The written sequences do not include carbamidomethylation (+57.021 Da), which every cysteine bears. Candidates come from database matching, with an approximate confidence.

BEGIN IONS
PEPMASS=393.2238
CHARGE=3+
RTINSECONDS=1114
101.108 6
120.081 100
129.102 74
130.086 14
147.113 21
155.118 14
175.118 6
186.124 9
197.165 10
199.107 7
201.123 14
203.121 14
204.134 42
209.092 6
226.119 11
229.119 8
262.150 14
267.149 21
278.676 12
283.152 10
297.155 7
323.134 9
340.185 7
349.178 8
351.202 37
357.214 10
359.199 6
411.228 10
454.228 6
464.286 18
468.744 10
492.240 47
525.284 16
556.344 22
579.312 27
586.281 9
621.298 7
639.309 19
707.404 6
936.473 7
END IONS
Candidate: KLDNKDLFGK, probability 0.99
Modifications: none | Molecular formula: C53H88N14O16 | Monoisotopic mass: 1176.6503 Da | Error: -0.6 ppm | Bond coverage: 9 of 9 | Protein match: Copine-3 (CPNE3, O75131) | Protein positions: 149-158
Fragment annotation:
| m/z | ion |
|---|---|
| 147.113 | y1 |
| 204.134 | y2 |
| 351.202 | y3 |
| 464.286 | y4 |
| 579.312 | y5 |
| 707.404 | y6 |
| 411.228 | y7^2 |
| 936.473 | y8 |
| 468.744 | y8^2 |
| 525.284 | y9^2 |
| 357.214 | b3 |
| 129.102 | y1-18 |
| 130.086 | y1-17 |
| 186.124 | y2-18 |
| 340.185 | b3-17 |
| 454.228 | b4-17 |
| 349.178 | b6-17^2 |
| 101.108 | a1 |
| 201.123 | int LD-28 |
| 229.119 | int LD |
| 120.081 | immonium F |

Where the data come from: Species sampled: Homo sapiens. Proteins were proteolysed with trypsin. Instrument used: Q Exactive. Fragmentation used: HCD.